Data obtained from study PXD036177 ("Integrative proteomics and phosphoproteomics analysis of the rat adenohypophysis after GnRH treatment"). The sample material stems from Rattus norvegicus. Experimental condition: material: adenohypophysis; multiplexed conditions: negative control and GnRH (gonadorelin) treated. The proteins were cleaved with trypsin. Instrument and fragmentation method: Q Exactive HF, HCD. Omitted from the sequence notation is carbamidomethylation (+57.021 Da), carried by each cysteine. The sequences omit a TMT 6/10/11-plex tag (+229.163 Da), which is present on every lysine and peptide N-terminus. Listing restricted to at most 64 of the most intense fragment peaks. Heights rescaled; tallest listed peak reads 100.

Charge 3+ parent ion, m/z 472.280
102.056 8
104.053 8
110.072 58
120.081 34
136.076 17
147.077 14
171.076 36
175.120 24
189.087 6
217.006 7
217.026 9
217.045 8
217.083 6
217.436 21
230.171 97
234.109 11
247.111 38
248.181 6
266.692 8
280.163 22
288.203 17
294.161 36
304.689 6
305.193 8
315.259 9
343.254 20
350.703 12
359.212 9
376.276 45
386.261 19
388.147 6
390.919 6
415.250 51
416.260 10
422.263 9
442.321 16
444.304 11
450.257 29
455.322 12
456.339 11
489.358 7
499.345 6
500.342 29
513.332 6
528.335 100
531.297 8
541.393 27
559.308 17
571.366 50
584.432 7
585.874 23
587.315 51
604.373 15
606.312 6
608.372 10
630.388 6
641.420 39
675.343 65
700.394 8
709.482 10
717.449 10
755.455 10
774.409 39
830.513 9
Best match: ANILVSGNEIR (confidence 99%)
Modifications: only the fixed ones
Formula: C58[13C]4H108N17[15N]O19
Protein match: Protein O-linked-mannose beta-1,4-N-acetylglucosaminyltransferase 2 (Pomgnt2, Q5NDF0)
Peak assignments:
175.120,y_1
288.203,y_2
675.343,y_6
774.409,y_7
415.250,b_2
528.335,b_3
641.420,b_4
500.342,a_3
388.147,internal SGNE
102.056,imm. E
230.171,intact tag